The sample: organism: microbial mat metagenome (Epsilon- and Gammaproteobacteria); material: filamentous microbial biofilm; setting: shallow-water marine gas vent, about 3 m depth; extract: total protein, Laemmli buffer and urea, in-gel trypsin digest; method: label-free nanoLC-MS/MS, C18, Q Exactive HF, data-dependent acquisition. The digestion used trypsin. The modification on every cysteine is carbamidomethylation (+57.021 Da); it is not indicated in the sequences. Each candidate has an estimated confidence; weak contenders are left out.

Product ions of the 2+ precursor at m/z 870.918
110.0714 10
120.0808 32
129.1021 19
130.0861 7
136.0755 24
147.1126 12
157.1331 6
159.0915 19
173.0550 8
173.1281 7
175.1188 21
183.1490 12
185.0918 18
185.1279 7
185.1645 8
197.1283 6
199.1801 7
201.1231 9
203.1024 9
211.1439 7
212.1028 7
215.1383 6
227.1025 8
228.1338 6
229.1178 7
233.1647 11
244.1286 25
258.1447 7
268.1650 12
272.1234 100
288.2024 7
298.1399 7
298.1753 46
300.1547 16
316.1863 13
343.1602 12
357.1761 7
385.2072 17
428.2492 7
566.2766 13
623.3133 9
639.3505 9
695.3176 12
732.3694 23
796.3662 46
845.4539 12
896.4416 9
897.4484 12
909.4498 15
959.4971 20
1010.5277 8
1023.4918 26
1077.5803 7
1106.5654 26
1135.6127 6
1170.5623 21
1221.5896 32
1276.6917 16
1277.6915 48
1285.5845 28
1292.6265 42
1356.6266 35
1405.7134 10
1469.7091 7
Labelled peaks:
Imm-F: 120.08
b2: 173.06
y1: 175.12
a3: 244.13
b3: 272.12
y2: 288.20
internal-IAD: 300.15
b4: 385.21
y4: 566.28
y5: 695.32
y6-CH4SO: 732.37
y6: 796.37
y7-CH4SO: 845.45
y7: 909.45
y8-CH4SO: 959.50
y8: 1023.49
y9-CH4SO: 1106.57
y9: 1170.56
y10-CH4SO: 1221.59
y10: 1285.58
y11-CH4SO: 1292.63
y11: 1356.63
y12-CH4SO: 1405.71
y12: 1469.71
Proposed sequence: DGVIADFNITEMM(+15.99)IR
Confidence: uncertain, 55%
Could also be: DGVIADFNITEM(+15.99)MIR, uncertain, 40%
The peaks do not settle the modification site.
Precursor neutral mass: 1739.821 Da